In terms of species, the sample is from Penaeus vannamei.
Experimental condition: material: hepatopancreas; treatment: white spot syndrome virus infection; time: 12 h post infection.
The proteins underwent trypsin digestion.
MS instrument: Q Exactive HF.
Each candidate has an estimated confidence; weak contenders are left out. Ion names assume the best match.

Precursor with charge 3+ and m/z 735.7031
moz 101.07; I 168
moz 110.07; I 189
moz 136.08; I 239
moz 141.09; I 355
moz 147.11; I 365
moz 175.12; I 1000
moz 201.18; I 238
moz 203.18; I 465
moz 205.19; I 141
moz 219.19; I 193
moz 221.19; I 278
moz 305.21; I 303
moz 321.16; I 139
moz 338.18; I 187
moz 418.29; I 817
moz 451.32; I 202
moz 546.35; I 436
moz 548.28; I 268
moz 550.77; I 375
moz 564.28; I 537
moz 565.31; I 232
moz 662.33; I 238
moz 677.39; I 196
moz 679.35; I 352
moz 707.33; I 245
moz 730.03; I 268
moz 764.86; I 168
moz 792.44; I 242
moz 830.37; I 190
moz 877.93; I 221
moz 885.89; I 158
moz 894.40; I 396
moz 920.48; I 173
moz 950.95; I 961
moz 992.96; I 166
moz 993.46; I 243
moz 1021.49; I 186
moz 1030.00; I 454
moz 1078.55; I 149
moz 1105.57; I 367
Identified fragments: 175.12 -> y(1) +R | 338.18 -> y(2) +Y | 565.31 -> y(4) +NL | 679.35 -> y(5) +N | 792.44 -> y(6) +I | 920.48 -> y(7) +Q | 1105.57 -> y(9) +AN | 764.86 -> y(13)++ | 830.37 -> y(14)++ +M | 894.40 -> y(15)++ +Q | 418.29 -> b(1) +[iTRAQ8plex]-L | 546.35 -> b(2) +Q | 677.39 -> b(3) +M | 321.16 -> y(2)-NH3 | 548.28 -> y(4)-NH3 | 662.33 -> y(5)-NH3 | 885.89 -> y(15)-NH3++ | 730.03 -> precursor-NH3+++ | 101.07 -> imm Q | 136.08 -> imm Y
Interpretation: [iTRAQ8plex]-LQMAQSDANQINNLYR and a sodium ion in place of a proton (+21.982 Da), position not fixed by the fragments - highly likely
Neutral mass: 2204.087 Da